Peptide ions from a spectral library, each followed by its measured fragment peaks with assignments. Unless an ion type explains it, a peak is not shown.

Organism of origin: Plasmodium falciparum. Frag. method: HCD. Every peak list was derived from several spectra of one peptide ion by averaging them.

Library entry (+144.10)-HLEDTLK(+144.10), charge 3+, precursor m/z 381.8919
291.217 / 100 y1
282.171 / 34 b1
404.302 / 29 y2
145.109 / 21 cleaved tag
110.072 / 15 H immonium
102.056 / 12 E immonium
395.256 / 9 b2
639.328 / 7 b4
187.146 / 6 internal TL-CO
262.653 / 6 b3++
505.352 / 5 y3
320.167 / 5 b4++
254.175 / 5 a1
524.300 / 4 b3
620.380 / 2 y4
141.588 / 2 b1++
274.190 / 2 y1-NH3
215.141 / 2 internal TL
Assignment confidence: 99%

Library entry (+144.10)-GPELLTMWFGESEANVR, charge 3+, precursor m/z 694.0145
159.092 / 100 W immonium
861.407 / 73 y8
737.433 / 64 b6-H2O
541.311 / 51 b4
654.396 / 35 b5
428.227 / 33 b3
675.343 / 32 y6
1008.476 / 32 y9
459.268 / 25 y4
755.443 / 25 b6
175.119 / 23 y1
868.473 / 19 b7-H2O
886.484 / 16 b7
804.385 / 12 y7
588.311 / 11 y5
513.317 / 10 a4
145.109 / 8 cleaved tag
1194.555 / 8 y10
205.098 / 7 internal FG
274.188 / 7 y2
388.231 / 6 y3
371.204 / 5 y3-NH3
217.082 / 5 internal ES
257.161 / 5 y2-NH3
400.232 / 5 a3
Assignment confidence: 99%

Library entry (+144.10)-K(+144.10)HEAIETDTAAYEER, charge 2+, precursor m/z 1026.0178
839.390 / 100 y7
304.162 / 78 y2
175.119 / 71 y1
754.446 / 61 b4
683.410 / 55 b3
1017.017 / 47 parent-H2O++
1184.506 / 43 y10
1212.649 / 36 b8
1368.630 / 35 y12
417.307 / 34 b1
1497.674 / 32 y13
1634.737 / 32 y14
1297.588 / 31 y11
996.573 / 31 b6
1055.468 / 28 y9
554.369 / 28 b2
728.390 / 27 b11++
954.419 / 24 y8
867.531 / 22 b5
526.374 / 15 a2
596.268 / 14 y4
738.342 / 13 y6
267.109 / 11 internal HE
648.350 / 11 b9-H2O++
817.874 / 11 y14++
Assignment confidence: 99%

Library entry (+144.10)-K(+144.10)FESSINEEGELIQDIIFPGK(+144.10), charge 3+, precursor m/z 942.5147
445.290 / 100 y3
769.884 / 65 b11++
592.359 / 45 y4
291.215 / 33 y1
826.425 / 30 b12++
705.363 / 23 b10++
145.108 / 20 cleaved tag
676.851 / 19 b9++
612.331 / 18 b8++
1004.511 / 17 b15++
705.443 / 15 y5
547.809 / 14 b7++
357.177 / 12 internal INE
244.093 / 12 internal NE
348.237 / 10 y2
1061.619 / 10 y8
761.374 / 9 b11-NH3++
818.527 / 8 y6
201.124 / 8 internal SI
1094.608 / 8 b7
980.570 / 8 b6
470.261 / 7 internal LIQD
434.245 / 6 b5++
243.134 / 6 internal EL
760.879 / 6 b11-H2O++
Assignment confidence: 99%